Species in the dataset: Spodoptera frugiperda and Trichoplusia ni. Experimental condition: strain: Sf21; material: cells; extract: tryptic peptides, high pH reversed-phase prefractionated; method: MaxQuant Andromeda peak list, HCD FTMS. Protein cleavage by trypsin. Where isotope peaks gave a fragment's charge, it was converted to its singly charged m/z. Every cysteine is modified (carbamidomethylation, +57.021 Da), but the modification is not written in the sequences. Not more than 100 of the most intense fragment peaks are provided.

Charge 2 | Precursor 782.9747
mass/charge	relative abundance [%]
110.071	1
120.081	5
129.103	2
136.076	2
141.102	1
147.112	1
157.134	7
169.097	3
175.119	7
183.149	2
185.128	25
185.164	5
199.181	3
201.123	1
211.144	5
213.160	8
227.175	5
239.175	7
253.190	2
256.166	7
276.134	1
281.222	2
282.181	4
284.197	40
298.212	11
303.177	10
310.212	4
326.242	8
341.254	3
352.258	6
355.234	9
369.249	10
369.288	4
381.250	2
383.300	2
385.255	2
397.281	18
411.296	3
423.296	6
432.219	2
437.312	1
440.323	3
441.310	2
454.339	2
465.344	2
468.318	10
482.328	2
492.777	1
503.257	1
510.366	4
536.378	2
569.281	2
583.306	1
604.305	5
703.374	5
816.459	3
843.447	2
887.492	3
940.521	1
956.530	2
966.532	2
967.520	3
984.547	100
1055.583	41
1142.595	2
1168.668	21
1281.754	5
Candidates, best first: {"ALVLLAPALVTAEGAR": "near certain"}
Chemical formula: C71H125N19O20
Error: +0.0 ppm
Share of listed intensity explained: 75%
Cleavages seen: 13 of 15
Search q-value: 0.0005
Protein: SFRICE_035384 (SFRICE_035384, A0A2H1WKM8)
Position in protein: 280-295
Organism: Spodoptera frugiperda
Neutral mass: 1563.935 Da
Stretches of unproven order: A1-L2, G14-A15
Matched peaks: y1 +R at 175.119 | y3 +GA at 303.177 | y4 +E at 432.219 | y5 +A at 503.257 | y6 +T at 604.305 | y7 +V at 703.374 | y8 +L at 816.459 | y9 +A at 887.492 | y10 +P at 984.547 | y10^2 at 492.777 | y11 +A at 1055.583 | y12 +L at 1168.668 | y13 +L at 1281.754 | b2 +AL at 185.128 | b3 +V at 284.197 | b4 +L at 397.281 | b5 +L at 510.366 | y10-H2O at 966.532 | y10-NH3 at 967.520 | a2 at 157.134 | a4 at 369.288 | int AP-CO at 141.102 | int AP at 169.097 | int LV-CO at 185.164 | int LL-CO at 199.181 | int VT at 201.123 | int LV at 213.160 | int LL at 227.175 | int LAP at 282.181 | int LLA at 298.212 | int LVL at 326.242 | int PALV at 381.250